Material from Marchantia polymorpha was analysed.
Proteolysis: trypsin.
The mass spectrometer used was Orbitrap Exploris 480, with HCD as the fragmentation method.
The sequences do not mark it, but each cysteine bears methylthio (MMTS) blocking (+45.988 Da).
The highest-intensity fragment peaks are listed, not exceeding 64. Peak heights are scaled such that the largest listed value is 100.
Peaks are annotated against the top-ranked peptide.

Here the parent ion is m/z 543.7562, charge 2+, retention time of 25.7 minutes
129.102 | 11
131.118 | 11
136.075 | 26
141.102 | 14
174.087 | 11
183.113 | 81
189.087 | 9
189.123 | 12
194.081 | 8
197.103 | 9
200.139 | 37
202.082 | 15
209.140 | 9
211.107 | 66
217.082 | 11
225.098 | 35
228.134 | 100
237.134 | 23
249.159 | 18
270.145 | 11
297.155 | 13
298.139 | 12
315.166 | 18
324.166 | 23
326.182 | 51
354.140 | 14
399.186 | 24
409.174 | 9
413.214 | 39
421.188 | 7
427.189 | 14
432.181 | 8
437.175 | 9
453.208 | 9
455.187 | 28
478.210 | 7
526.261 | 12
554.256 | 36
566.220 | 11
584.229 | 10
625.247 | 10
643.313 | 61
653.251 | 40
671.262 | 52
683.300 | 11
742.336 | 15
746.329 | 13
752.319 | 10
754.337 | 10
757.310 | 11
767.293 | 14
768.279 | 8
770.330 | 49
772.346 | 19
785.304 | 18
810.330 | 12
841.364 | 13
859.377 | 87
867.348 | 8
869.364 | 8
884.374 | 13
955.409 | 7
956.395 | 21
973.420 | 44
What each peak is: internal-NS-CO 174.087, internal-SE-CO 189.087, y2 189.123, internal-SH-CO 197.103, a2 200.139, internal-NS 202.082, internal-HV-CO 209.140, b2-NH3 211.107, internal-SE 217.082, internal-SH 225.098, b2 228.134, internal-HV 237.134, b3-H2O 297.155, b3-NH3 298.139, b3 315.166, internal-SHV 324.166, y3 326.182, internal-ESH 354.140, y4 413.214, y8-H2O^2+ 421.188, internal-ESHV 453.208, internal-TESH 455.187, y9-H2O^2+ 478.210, y7-H2O 754.337, y7 772.346, y8-H2O 841.364, y8 859.377, y9-H2O 955.409, y9-NH3 956.395, y9 973.420
Call: LNSETESHVA, near certain, 99%
PTMs: none; Formula: C44H71N13O19; Backbone bonds with an ion: 6 of 9